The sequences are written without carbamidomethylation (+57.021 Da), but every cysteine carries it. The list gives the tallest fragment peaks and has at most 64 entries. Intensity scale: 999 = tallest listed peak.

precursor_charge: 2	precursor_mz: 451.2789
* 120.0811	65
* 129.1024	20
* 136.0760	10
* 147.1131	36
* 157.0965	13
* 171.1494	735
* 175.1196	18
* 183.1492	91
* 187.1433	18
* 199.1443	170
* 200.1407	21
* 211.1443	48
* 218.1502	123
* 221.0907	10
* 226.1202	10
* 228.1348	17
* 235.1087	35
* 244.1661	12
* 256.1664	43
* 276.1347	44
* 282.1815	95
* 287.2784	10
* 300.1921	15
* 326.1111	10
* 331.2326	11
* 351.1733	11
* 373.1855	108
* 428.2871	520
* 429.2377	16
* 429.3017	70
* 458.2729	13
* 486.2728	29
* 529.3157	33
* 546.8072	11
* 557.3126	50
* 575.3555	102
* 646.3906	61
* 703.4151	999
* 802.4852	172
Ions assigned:
* 120.0811 = imm. F
* 129.1024 = y1-H2O
* 147.1131 = y1
* 157.0965 = VG internal
* 171.1494 = a2
* 183.1492 = PI-CO internal
* 199.1443 = b2
* 200.1407 = y2-H2O
* 211.1443 = PI internal
* 218.1502 = y2
* 228.1348 = VGA internal
* 256.1664 = b3
* 276.1347 = GAF internal
* 282.1815 = PIA internal
* 331.2326 = y3
* 373.1855 = GAFP internal
* 428.2871 = y4
* 575.3555 = y5
* 646.3906 = y6
* 703.4151 = y7
* 802.4852 = y8
Putative IDs:
  VVGAFPIAK - 99%
PTMs: none
Chemical formula: C44H72N10O10
Cleavages seen: 8 of 8
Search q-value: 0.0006

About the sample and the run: Organisms in this study: Spodoptera frugiperda and Trichoplusia ni. Cleaved with trypsin. The software merged each recognised isotope cluster into one peak at charge 1.